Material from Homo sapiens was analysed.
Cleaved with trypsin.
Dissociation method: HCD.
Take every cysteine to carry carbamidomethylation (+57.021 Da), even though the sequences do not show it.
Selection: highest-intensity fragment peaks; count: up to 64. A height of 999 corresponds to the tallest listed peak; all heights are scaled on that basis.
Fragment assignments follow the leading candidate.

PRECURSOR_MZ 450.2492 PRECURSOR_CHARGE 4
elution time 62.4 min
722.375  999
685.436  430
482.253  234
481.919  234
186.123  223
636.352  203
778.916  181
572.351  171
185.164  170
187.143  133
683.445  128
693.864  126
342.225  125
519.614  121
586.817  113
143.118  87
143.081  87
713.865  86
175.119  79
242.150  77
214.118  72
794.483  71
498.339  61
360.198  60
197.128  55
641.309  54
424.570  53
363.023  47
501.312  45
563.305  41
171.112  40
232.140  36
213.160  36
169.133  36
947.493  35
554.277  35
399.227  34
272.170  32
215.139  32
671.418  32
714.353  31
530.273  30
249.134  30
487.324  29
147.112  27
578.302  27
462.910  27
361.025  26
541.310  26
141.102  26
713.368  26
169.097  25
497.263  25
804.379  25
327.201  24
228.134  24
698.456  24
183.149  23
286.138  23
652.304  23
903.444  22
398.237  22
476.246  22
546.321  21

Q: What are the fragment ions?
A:
ion	m/z
y13(2+)	722.375
y13(3+) M+1	482.253
y13(3+)	481.919
y11(2+)	636.352
y14(2+)	778.916
int. VI-CO	185.164
y12(2+)	693.864
y14(3+)	519.614
y10(2+)	586.817
int. AV-CO	143.118
b2	143.081
y13-NH3(2+)	713.865
y1	175.119
b3	242.150
y3	360.198
y6	641.309
y11(3+)	424.570
int. AV	171.112
y2	232.140
int. VI	213.160
y5	554.277
y9(2+)	530.273
y4(2+)	249.134
y10-NH3(2+)	578.302
y12(3+)	462.910
y13-H2O(2+)	713.368
y7	804.379
int. IGD	286.138
y8	903.444

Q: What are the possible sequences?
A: AAVIGDVIRVYSGHQGR 99%